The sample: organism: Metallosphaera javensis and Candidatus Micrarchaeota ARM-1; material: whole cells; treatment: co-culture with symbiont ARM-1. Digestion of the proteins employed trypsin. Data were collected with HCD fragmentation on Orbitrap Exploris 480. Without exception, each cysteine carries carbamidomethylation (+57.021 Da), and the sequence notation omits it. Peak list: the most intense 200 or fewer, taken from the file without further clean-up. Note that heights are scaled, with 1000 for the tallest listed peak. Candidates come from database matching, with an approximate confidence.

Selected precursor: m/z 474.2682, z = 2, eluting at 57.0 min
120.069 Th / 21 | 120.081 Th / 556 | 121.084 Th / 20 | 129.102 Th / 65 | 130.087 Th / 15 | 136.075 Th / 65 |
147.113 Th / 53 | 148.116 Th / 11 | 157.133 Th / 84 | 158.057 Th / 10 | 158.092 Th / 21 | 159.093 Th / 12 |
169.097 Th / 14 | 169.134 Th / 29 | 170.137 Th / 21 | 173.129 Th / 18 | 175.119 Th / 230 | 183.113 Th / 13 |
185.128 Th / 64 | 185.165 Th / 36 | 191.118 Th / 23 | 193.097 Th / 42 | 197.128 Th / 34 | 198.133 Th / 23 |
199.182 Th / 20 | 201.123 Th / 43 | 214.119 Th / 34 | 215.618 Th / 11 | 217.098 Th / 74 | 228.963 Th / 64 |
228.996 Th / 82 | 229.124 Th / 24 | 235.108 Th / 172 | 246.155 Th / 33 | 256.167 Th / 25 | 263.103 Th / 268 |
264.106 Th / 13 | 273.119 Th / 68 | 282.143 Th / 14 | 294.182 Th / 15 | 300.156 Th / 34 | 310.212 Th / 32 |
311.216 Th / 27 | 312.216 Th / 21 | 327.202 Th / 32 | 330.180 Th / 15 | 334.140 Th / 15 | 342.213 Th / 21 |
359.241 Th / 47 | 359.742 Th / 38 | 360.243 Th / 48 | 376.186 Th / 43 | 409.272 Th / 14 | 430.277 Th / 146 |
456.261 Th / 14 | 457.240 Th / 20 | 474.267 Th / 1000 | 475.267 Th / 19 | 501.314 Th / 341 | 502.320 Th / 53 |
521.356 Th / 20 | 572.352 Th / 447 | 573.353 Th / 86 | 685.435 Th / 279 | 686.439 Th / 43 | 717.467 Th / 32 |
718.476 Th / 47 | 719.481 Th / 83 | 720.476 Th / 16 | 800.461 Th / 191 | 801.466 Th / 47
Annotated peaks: 120.081 F immonium; 121.084 F immonium M+1; 157.133 internal-LA-CO; 158.092 y1-NH3; 175.119 y1; 185.128 internal-LA; 214.119 internal-AAA; 235.108 a2; 246.155 y2; 256.167 internal-LAA; 263.103 b2; 264.106 b2 M+1; 300.156 internal-DLA; 327.202 internal-LAAA; 342.213 y3-NH3; 359.241 y3; 376.186 b3; 430.277 y4; 474.267 prec^2; 501.314 y5; 502.320 y5 M+1; 572.352 y6; 573.353 y6 M+1; 685.435 y7; 686.439 y7 M+1; 800.461 y8; 801.466 y8 M+1
Proposed peptide: FDLAAALAR [0.99]
Modifications: none; Formula: C43H70N12O12; Calculated monoisotopic mass: 946.5236 Da; Bond coverage: 8 of 8